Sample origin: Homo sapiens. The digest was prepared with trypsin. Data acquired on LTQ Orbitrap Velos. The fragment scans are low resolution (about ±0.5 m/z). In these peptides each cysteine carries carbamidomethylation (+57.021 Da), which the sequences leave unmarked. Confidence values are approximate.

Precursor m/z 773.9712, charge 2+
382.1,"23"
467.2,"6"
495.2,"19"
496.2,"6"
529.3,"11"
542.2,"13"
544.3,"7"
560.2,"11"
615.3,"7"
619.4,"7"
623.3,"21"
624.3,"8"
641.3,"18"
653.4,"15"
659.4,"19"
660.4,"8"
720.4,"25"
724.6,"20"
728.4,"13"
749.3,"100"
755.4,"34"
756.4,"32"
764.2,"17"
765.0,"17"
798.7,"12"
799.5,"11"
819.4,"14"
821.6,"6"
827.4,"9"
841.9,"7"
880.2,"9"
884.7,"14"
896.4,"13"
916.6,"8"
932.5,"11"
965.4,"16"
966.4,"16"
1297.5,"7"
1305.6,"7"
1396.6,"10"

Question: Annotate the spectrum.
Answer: y5 = 619.4 | y6 = 720.4 | y7 = 819.4 | y8 = 932.5 | y8(2+) = 467.2 | y11(2+) = 623.3 | b6 = 615.3 | b7 = 728.4 | b8 = 827.4 | b12 = 1297.5 | b13 = 1396.6 | precursor-18(2+) = 765.0

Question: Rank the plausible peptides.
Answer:
  ITSEALLVTQQLVK(+4.03), 0.99

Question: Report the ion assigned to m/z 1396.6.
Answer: Identity of m/z 1396.6: b13 - the first 13 residues (ITSEALLVTQQLV), charge 1+.

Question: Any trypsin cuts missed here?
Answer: No missed cleavages.